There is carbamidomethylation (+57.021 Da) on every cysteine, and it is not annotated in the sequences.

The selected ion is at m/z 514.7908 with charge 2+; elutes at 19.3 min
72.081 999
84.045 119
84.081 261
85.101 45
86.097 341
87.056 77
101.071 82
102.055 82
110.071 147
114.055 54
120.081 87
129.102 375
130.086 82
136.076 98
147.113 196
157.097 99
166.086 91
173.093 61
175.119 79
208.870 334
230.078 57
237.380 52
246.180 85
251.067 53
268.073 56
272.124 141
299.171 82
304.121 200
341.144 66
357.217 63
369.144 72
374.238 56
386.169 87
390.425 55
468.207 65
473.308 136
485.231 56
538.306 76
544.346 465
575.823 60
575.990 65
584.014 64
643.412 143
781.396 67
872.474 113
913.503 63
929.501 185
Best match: VGDNVAVQVK
Match confidence: 0.99
Not ruled out: none
Mods: none
Theoretical neutral mass: 1027.5662 Da
Share of listed intensity explained: 64%
Backbone bonds with an ion: 9 of 9
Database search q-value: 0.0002
From protein: H15 domain-containing protein (PMEA_00002097, A0AAU9W6J2)
Location: 86-95
Neutral mass: 1027.567 Da
Identified fragments: 147.11 [y1] | 246.18 [y2] | 374.24 [y3] | 473.31 [y4] | 544.35 [y5] | 643.41 [y6] | 872.47 [y8] | 929.50 [y9] | 157.10 [b2] | 272.12 [b3] | 386.17 [b4] | 485.23 [b5] | 130.09 [y1-NH3] | 357.22 [y3-NH3] | 369.14 [b4-NH3] | 468.21 [b5-NH3] | 129.10 [a2] | 230.08 [int. DN] | 299.17 [int. AVQ] | 72.08 [V immonium] | 84.05 [Q-NH3 immonium] | 84.08 [K-NH3 immonium] | 87.06 [N immonium] | 101.07 [Q immonium]

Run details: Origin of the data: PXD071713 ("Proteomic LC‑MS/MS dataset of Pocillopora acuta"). The sample material stems from Pocillopora acuta. Sample conditions: material: whole larvae (pool of 10); time: stage 4 settler. Enzymatic digestion was performed using trypsin. Instrument and fragmentation method: Q Exactive HF, HCD.